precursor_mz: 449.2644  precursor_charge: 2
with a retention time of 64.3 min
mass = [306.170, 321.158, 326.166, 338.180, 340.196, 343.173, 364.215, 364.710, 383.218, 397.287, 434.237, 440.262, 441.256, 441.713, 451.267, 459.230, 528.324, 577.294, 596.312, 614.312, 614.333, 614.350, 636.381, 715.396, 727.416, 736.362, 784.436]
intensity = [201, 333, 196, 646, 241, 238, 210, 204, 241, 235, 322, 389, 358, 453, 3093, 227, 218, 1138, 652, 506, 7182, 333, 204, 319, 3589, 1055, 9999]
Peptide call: LGLYLYR
Match confidence: 0.50
Alternatives: IGLYLYR [0.50]
Observed mass: 896.514 Da
Interpreted peaks, taking the likeliest candidate: 338.180 y2, 451.267 y3, 614.333 y4, 727.416 y5, 364.215 y5++, 784.436 y6, 321.158 y2-NH3, 434.237 y3-NH3, 440.262 precursor-H2O++

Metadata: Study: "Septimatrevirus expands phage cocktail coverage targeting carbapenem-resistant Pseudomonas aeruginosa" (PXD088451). Proteins extracted in SDT buffer at 95°C, FASP digestion with trypsin, peptides extracted with formic acid/acetonitrile into PEG-preloaded vials; nanoLC (RSLC, 2-column, 108 min) DDA on timsTOF HT. Proteins were proteolysed with trypsin. The mass spectrometer was timsTOF HT.